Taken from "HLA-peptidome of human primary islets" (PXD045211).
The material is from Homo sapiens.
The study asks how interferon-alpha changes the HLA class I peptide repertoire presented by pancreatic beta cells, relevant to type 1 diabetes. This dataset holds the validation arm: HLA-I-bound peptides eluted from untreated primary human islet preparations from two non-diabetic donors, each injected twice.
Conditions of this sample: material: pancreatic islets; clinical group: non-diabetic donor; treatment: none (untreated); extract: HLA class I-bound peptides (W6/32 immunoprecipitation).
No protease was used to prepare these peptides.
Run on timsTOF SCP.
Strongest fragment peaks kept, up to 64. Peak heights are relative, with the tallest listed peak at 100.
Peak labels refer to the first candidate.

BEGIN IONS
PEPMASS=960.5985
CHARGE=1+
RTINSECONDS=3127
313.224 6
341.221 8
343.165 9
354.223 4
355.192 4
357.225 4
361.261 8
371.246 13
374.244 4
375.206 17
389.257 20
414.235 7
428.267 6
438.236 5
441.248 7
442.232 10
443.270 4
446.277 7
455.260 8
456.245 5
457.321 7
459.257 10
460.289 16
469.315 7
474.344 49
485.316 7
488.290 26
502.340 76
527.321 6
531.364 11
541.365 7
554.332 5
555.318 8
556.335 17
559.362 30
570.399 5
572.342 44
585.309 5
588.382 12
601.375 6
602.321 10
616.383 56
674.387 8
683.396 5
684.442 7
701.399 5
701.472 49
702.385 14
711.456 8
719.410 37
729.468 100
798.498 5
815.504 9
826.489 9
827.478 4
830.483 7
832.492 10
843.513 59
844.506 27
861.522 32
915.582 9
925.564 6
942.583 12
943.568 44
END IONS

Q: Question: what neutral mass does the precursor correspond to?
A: 959.591 Da, i.e. (m/z − 1.00728) × 1.

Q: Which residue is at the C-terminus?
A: Valine, symbol V.

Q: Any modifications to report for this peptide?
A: Nope.

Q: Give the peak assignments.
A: 459.26 [y5]; 572.34 [y6 +I]; 719.41 [y7 +F]; 832.49 [y8 +L]; 389.26 [b3 +KLF]; 502.34 [b4 +I]; 559.36 [b5 +G]; 616.38 [b6 +G]; 729.47 [b7 +L]; 843.51 [b8 +N]; 442.23 [y5-NH3]; 555.32 [y6-NH3]; 702.39 [y7-NH3]; 485.32 [b4-NH3]; 711.46 [b7-H2O]; 826.49 [b8-NH3]; 361.26 [a3]; 474.34 [a4]; 531.36 [a5]; 588.38 [a6]; 701.47 [a7]; 942.58 [precursor-H2O]; 943.57 [precursor-NH3]; 341.22 [int(IGGL)]; 374.24 [int(LFI)]; 375.21 [int(FIGG)]; 844.51 [b8 M+1]

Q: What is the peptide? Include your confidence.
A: {"KLFIGGLNV": 0.99}

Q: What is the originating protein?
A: Heterogeneous nuclear ribonucleoprotein A0 (HNRNPA0, Q13151), residues 8 to 16.